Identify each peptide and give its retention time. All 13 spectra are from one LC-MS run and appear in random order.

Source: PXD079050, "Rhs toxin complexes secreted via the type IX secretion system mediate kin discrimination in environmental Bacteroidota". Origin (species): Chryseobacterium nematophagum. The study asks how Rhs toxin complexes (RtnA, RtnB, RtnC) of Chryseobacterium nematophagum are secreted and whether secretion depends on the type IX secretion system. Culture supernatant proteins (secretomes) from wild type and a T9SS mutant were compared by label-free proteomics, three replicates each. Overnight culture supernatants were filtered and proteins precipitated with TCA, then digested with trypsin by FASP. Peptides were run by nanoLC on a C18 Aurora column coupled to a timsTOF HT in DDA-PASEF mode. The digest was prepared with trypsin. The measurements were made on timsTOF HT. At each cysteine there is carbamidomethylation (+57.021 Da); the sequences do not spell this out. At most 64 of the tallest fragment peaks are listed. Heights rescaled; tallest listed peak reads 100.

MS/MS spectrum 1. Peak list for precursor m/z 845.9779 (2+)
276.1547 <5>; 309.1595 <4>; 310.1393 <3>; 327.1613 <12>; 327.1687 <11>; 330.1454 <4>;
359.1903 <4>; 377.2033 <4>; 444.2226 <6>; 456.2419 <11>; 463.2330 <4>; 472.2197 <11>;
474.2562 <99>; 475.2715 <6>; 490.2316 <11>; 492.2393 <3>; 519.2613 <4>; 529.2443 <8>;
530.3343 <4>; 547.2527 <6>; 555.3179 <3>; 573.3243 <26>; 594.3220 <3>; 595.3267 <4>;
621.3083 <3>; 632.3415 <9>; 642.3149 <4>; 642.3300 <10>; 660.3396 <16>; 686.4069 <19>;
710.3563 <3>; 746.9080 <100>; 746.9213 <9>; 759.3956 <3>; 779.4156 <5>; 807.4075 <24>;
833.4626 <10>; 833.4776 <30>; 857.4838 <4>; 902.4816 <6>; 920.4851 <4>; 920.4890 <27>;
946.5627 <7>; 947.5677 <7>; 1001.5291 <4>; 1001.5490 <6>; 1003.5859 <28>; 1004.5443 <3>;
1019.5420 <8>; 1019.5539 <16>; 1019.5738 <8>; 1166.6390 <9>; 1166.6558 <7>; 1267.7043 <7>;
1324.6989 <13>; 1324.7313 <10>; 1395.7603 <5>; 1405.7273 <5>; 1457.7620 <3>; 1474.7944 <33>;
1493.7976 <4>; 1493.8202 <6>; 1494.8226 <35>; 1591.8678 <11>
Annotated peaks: 746.91 is y14^2, 474.26 is y4, 1474.79 is y14-H2O, 833.48 is y7, 1003.59 is y9, 573.32 is y5, 686.41 is y6, 1324.70 is y12, 327.17 is internal PAGT, 1591.87 is y15, 456.24 is y4-H2O, 490.23 is internal PAGTY, 1166.64 is y10, 947.57 is y8+i, 946.56 is y8, 1267.70 is y11, 547.25 is internal PAGTYG, 1395.76 is y13, 276.15 is y2, 359.19 is y3-H2O, 377.20 is y3, 555.32 is y5-H2O
Possible identities:
1. VVPAGTYGLFIVPTEK (99%)
Recorded at 52.7 min

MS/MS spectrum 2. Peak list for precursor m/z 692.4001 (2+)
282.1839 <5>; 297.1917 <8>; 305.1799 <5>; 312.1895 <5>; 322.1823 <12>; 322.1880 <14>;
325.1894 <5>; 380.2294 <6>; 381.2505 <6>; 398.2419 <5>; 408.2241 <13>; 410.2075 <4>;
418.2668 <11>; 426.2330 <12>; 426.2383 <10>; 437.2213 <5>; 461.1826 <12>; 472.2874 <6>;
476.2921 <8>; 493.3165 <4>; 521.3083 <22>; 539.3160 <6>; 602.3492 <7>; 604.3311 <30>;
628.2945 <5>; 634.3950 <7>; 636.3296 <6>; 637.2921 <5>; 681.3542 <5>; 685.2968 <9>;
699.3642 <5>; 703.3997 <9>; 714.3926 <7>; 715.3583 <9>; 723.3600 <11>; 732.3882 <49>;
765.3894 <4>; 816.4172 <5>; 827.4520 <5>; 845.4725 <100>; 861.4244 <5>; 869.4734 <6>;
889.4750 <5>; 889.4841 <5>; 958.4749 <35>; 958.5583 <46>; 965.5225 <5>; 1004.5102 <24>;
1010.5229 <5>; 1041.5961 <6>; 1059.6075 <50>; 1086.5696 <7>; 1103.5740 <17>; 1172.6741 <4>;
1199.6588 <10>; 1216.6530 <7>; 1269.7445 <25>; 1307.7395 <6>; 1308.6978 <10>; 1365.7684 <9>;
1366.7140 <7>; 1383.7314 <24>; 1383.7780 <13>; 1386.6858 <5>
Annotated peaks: 845.47 is y8, 1059.61 is y10, 732.39 is y7, 958.56 is y9, 604.33 is y6, 1269.74 is y12, 521.31 is b6-H2O, 1383.78 is parent, 408.22 is b5-H2O, 426.23 is b5, 418.27 is y4, 715.36 is y7-NH3, 297.19 is a4, 634.40 is b7-H2O, 1041.60 is y10-H2O, 539.32 is b6, 305.18 is y3, 398.24 is a5, 827.45 is y8-H2O, 312.19 is internal PIT, 325.19 is b4, 1172.67 is y11
Possible identities:
1. GGPITILQGELSAK (99%)
Recorded at 48.8 min

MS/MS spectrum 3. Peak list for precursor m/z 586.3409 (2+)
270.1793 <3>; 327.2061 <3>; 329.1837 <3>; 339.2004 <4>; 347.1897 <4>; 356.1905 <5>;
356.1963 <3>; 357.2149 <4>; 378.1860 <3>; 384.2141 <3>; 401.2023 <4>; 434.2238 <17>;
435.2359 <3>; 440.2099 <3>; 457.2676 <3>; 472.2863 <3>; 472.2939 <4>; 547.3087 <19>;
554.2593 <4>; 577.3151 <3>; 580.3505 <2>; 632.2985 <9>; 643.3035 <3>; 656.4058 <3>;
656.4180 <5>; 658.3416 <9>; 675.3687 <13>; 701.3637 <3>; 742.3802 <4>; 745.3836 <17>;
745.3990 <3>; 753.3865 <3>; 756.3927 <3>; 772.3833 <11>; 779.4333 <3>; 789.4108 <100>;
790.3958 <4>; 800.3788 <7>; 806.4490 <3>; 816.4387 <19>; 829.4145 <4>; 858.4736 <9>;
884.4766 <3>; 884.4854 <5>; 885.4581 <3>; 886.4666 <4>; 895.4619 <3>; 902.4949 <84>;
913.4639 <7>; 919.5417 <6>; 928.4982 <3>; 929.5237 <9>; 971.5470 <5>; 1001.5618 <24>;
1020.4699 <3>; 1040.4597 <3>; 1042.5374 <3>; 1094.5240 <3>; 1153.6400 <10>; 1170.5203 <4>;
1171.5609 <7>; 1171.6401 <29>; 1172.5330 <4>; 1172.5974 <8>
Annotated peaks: 789.41 is y7, 902.49 is y8, 1001.56 is y9, 547.31 is y5, 434.22 is y4, 675.37 is y6, 772.38 is y7-NH3, 658.34 is y6-NH3, 356.19 is internal INQ, 884.49 is y8-H2O, 401.20 is internal LSEA, 347.19 is y3, 270.18 is b3, 329.18 is y3-H2O
Possible identities:
1. GLVINQLSEAK (99%)
Recorded at 36.3 min

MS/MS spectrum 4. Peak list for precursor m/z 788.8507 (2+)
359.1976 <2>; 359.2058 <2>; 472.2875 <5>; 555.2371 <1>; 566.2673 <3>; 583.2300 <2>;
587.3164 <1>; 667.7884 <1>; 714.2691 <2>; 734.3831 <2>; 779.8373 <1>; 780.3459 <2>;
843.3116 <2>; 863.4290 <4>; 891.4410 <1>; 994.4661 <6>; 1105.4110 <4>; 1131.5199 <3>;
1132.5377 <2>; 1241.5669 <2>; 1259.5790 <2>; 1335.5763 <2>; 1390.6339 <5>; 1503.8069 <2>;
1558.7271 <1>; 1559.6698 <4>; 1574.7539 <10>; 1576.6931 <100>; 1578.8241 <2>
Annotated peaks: 1576.69 is parent, 994.47 is y8, 472.29 is y4, 1390.63 is y11, 863.43 is y7, 1105.41 is b9, 566.27 is y9^2, 1131.52 is y9, 583.23 is b5, 734.38 is y6, 714.27 is b6, 843.31 is b7, 359.21 is y3, 1241.57 is y10-H2O, 1259.58 is y10, 587.32 is y5, 779.84 is parent-H2O^2, 555.24 is a5
Possible identities:
1. GEMQHMEFDIPSR (99%)
Recorded at 36.5 min

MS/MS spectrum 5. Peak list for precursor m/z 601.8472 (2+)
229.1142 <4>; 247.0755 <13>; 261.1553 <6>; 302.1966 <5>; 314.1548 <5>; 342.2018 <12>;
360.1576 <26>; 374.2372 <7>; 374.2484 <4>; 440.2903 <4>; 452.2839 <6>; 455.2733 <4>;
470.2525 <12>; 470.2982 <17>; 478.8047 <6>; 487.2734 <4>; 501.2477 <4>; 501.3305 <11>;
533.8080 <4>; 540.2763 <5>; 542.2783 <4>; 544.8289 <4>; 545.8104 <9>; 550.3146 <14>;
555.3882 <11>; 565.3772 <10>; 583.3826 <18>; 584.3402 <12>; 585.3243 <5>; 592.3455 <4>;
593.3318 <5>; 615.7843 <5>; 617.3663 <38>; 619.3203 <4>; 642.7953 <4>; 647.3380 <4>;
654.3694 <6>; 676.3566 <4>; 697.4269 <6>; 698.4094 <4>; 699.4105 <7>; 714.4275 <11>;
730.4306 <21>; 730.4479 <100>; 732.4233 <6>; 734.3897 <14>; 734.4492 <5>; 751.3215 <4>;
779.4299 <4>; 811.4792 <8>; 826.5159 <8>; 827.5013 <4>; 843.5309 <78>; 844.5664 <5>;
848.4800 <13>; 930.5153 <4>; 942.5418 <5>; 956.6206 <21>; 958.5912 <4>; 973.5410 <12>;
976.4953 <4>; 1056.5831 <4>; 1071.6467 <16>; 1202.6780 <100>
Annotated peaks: 730.45 is y6, 1202.68 is parent, 843.53 is y7, 617.37 is y5, 360.16 is b3, 956.62 is y8, 470.30 is y8-NH3^2, 1071.65 is y9, 247.08 is b2, 342.20 is internal DII, 826.52 is y7-NH3, 374.24 is y3, 261.16 is y2, 478.80 is y8^2, 942.54 is b8, 593.33 is parent-NH3^2, 1056.58 is b9
Possible identities:
1. MDIILDKLNK (99%)
Recorded at 39.0 min

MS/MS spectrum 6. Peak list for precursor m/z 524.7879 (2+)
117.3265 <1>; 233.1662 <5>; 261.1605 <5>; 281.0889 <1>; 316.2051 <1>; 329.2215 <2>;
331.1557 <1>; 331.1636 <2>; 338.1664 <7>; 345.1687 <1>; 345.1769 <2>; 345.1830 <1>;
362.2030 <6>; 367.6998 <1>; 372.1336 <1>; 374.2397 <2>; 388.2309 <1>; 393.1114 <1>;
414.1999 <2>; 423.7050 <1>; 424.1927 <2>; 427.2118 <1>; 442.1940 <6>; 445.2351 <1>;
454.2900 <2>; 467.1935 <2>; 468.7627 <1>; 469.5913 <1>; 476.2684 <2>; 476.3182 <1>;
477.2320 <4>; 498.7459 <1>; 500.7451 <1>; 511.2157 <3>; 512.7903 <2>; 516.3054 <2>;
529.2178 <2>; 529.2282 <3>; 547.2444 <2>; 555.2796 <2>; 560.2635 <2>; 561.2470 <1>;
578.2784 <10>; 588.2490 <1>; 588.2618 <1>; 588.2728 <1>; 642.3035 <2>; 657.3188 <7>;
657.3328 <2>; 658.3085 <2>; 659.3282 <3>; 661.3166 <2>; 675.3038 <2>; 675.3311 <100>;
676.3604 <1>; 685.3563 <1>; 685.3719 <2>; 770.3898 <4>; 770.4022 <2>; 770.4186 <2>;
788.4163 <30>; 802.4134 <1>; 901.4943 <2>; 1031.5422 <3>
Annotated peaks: 675.33 is y6, 788.42 is y7, 578.28 is y5, 338.17 is y6^2, 657.32 is y6-H2O, 442.19 is internal PTDQ, 362.20 is y3, 233.17 is a2, 261.16 is b2, 477.23 is y4, 529.23 is internal PTDQS, 658.31 is y6-NH3, 345.18 is y3-NH3, 374.24 is b3, 901.49 is y8, 560.26 is y5-H2O, 770.40 is y7-H2O, 561.25 is y5-NH3
Possible identities:
1. FIIPTDQSK (99%)
Recorded at 35.1 min

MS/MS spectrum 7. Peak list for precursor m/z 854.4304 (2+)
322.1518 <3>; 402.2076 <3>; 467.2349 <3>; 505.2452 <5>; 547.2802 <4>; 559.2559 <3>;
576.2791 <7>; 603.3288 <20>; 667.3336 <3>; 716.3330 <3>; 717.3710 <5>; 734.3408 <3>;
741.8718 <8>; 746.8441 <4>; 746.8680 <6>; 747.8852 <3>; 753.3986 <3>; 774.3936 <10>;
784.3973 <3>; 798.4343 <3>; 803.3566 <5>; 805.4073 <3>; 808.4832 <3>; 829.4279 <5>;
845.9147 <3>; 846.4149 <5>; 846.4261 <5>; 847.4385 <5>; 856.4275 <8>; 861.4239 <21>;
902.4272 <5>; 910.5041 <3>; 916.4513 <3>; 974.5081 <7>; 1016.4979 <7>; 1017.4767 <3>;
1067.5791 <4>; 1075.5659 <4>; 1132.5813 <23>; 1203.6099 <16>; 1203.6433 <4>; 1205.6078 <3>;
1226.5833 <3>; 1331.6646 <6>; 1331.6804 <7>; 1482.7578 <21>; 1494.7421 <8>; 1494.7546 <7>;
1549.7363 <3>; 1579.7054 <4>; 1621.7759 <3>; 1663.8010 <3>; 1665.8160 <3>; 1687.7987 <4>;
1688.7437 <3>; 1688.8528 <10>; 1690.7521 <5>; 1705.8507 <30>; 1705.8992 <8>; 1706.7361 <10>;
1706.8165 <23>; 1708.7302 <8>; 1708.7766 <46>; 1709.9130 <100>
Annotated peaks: 1132.58 is y11, 861.42 is y8, 603.33 is y5, 1203.61 is y12, 774.39 is y7, 1494.74 is y14, 974.51 is y9, 1331.68 is y13, 576.28 is b6, 846.41 is parent-NH3^2+i, 829.43 is b9-H2O, 505.25 is b5, 717.37 is y6, 847.44 is b9, 1075.57 is y10, 559.26 is b6-NH3, 916.45 is b10-H2O, 747.89 is y14^2, 716.33 is b8-H2O, 845.91 is parent-NH3^2, 734.34 is b8, 322.15 is y2
Possible identities:
1. GGVYQAGTLSGNPLAM[Oxidation]R (99%)
Recorded at 37.4 min

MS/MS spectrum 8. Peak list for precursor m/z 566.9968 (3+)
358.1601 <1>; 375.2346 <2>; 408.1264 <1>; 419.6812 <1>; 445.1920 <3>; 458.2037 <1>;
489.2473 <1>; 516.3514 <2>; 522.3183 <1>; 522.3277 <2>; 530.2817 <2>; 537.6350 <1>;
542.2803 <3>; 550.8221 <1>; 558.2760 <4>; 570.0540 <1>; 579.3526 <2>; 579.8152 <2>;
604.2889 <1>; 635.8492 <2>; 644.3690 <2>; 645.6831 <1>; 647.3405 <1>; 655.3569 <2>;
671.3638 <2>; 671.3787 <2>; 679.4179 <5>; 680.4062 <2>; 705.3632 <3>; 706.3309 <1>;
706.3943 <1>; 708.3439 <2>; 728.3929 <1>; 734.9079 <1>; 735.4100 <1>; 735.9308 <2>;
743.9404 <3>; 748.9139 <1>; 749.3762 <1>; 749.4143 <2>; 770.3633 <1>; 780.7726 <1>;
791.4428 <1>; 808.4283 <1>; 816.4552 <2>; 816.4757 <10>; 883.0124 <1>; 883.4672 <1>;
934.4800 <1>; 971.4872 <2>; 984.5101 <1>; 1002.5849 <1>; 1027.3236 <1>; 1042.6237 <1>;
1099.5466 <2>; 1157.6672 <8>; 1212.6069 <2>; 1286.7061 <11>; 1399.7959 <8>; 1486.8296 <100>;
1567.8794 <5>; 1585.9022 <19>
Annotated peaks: 1486.83 is y12, 1585.90 is y13, 1286.71 is y10, 816.48 is y6, 1399.80 is y11, 1157.67 is y9, 679.42 is y5, 1567.88 is y13-H2O, 445.19 is internal SIED, 516.35 is y4, 647.34 is b11-H2O^2, 735.41 is y12-NH3^2, 358.16 is internal IED, 734.91 is y12-H2O^2
Possible identities:
1. IVSIEDLIHYQLKK (99%)
Recorded at 50.1 min

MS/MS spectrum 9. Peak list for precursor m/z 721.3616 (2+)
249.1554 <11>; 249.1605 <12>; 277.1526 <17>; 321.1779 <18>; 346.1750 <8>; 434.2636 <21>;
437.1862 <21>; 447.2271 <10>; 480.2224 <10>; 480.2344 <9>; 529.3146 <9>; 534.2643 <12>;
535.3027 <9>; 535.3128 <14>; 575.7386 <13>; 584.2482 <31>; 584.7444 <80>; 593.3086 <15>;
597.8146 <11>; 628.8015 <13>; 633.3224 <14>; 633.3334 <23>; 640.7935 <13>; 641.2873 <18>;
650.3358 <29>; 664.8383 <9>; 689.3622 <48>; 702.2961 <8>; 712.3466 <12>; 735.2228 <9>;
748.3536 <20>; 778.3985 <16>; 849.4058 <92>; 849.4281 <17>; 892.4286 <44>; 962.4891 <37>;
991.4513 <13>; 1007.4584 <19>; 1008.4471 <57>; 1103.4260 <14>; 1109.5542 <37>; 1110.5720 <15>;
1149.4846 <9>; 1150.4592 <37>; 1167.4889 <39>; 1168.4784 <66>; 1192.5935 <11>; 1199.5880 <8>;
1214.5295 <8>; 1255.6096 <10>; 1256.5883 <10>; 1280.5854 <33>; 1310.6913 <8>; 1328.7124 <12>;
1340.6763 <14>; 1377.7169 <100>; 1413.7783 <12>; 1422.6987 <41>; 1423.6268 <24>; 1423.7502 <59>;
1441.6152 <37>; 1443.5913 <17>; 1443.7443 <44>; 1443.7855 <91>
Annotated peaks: 849.41 is y8, 1109.55 is y10, 962.49 is y9, 633.33 is y6, 748.35 is y7, 593.31 is b5, 628.80 is y11^2, 534.26 is y5, 712.35 is parent-H2O^2, 1192.59 is y11-CH4SO, 480.22 is b4, 447.23 is y4, 1256.59 is y11, 529.31 is b5-CH4SO
Possible identities:
1. GKM[Oxidation]FITDVSNASR (99%)
Probable second peptide in the scan: YICDNQDTISSK (2+), giving 277.15 is b2, 321.18 is y3, 437.19 is b3, 535.30 is y5, 650.34 is y6, 892.43 is y8, 1007.46 is y9, 1167.49 is y10
Recorded at 26.5 min

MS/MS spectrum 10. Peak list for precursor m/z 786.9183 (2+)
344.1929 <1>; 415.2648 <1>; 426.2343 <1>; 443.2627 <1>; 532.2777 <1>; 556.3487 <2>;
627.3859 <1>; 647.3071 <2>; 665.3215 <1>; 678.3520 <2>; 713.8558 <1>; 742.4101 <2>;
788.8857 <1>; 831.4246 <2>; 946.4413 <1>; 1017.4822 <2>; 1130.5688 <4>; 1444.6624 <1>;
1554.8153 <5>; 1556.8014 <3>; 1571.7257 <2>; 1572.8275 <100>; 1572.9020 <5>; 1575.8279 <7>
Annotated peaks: 1572.83 is parent, 1130.57 is y11, 1017.48 is y10, 742.41 is b7, 556.35 is b5, 831.42 is y8, 647.31 is y6, 678.35 is b13^2, 627.39 is b6, 344.19 is b3, 713.86 is b14^2, 443.26 is b4, 426.23 is b4-NH3, 946.44 is y9, 415.26 is a4, 532.28 is y5
Possible identities:
1. KSQVLADALDEANAK (99%)
Recorded at 32.5 min

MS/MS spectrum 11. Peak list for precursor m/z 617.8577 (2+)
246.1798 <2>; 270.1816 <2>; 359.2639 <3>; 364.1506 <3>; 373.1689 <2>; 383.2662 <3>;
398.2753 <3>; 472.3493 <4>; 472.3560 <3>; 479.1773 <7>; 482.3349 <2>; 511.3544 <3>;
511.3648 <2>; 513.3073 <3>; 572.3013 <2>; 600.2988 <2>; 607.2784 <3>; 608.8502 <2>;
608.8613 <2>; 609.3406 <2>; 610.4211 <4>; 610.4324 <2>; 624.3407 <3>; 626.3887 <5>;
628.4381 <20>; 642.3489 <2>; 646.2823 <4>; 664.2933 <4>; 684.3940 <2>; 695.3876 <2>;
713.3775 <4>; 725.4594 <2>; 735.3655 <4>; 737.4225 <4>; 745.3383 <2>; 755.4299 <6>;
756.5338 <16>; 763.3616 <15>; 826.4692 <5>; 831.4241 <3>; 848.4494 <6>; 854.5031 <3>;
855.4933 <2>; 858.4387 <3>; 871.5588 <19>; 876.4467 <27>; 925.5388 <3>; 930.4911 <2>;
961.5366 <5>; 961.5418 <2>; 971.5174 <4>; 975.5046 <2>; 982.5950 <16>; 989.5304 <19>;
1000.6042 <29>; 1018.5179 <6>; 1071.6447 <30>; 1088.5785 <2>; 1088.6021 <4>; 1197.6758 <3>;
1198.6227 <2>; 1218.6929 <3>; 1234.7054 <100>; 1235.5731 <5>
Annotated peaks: 1234.71 is parent, 1071.64 is y10, 1000.60 is y9, 876.45 is b8, 628.44 is y6, 871.56 is y8, 989.53 is b9, 756.53 is y7, 982.60 is y9-H2O, 763.36 is b7, 479.18 is b4, 848.45 is a8, 961.54 is a9, 1088.60 is b10, 472.35 is y4, 735.37 is a7, 971.52 is b9-H2O, 664.29 is b6, 646.28 is b6-H2O, 359.26 is y3, 383.27 is internal GVLL, 607.28 is b5, 398.28 is internal KGVL, 858.44 is b8-H2O, 364.15 is b3, 246.18 is y2, 609.34 is parent-NH3^2, 270.18 is internal GVL, 373.17 is internal EDK, 608.85 is parent-H2O^2
Possible identities:
1. YAEDKGVLLVK (99%)
Recorded at 30.0 min

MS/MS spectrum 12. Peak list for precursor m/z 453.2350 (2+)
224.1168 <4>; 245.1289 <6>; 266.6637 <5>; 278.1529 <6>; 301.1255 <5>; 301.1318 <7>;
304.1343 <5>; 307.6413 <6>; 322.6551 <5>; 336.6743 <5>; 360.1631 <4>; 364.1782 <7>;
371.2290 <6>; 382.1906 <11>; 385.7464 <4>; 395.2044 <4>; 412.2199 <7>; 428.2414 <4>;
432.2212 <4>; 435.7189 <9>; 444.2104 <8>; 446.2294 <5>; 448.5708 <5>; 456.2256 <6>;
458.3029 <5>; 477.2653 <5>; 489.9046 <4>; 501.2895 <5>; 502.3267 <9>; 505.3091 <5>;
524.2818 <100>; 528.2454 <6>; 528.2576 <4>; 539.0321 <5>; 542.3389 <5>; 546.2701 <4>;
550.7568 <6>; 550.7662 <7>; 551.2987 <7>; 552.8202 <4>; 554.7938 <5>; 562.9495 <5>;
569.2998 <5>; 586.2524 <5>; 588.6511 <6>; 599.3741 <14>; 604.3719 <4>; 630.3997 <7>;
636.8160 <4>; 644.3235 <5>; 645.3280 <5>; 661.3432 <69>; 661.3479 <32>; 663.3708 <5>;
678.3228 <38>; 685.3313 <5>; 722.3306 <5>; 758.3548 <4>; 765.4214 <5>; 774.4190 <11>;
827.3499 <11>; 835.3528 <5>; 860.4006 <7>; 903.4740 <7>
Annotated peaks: 524.28 is y4, 661.34 is y5, 774.42 is y6, 382.19 is b3, 364.18 is b3-H2O, 245.13 is b2, 644.32 is b5, 322.66 is y5-NH3^2
Possible identities:
1. MIHYVSR (90%)
Recorded at 21.1 min

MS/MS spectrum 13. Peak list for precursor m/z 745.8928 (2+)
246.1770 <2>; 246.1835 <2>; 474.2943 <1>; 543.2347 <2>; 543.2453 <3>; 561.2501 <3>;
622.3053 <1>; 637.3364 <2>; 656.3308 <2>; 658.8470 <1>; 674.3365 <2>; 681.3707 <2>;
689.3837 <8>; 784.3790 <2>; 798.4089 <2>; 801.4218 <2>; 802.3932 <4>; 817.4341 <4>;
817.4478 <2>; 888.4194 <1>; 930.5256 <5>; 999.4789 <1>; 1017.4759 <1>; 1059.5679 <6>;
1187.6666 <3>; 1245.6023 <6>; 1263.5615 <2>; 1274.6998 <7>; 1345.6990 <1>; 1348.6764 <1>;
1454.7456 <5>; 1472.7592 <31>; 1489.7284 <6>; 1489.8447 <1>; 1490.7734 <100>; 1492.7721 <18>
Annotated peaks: 1490.77 is parent, 689.38 is y6, 1274.70 is y11, 1059.57 is y9, 1245.60 is b11, 930.53 is y8, 802.39 is b7, 561.25 is b5, 543.25 is b5-H2O, 1187.67 is y10, 817.45 is y7, 681.37 is y12^2, 246.18 is y2, 656.33 is b6-H2O, 784.38 is b7-H2O, 674.34 is b6, 474.29 is y4, 1017.48 is b9, 999.48 is b9-H2O
Possible identities:
1. ESSKELQSQLDVK (99%)
Recorded at 26.6 min